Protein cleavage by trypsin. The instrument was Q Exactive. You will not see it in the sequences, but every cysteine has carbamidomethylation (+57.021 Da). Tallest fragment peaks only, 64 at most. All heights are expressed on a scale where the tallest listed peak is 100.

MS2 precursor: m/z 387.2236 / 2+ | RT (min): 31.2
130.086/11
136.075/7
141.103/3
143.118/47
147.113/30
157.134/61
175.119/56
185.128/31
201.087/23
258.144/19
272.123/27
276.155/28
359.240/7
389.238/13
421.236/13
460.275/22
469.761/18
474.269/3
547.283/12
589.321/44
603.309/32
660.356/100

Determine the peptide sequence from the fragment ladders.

The precursor's neutral mass is 772.433 Da, given m/z 387.2236 and charge 2+.

The y series goes from the C-terminus, and its starting value is water plus a proton (19.018):
y1 147.113: +128.095 = K
y2 276.155: +129.042 = E
y3 389.238: +113.083 = L/I
y4 460.275: +71.037 = A
y5 589.321: +129.046 = E
y6 660.356: +71.035 = A
Subtracting the last y ion from MH+: 113.08 = L/I

The peptide that matches is IAEALEK, with a calculated mass of 772.433 Da. The ladders do not distinguish L from I.

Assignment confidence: confident
Fragment ions:
y1 147.11
y2 276.16
y3 389.24
y4 460.28
y5 589.32
y6 660.36
b2 185.13
y1-17 130.09
y2-18 258.14
a2 157.13
AE internal 201.09
AEA internal 272.12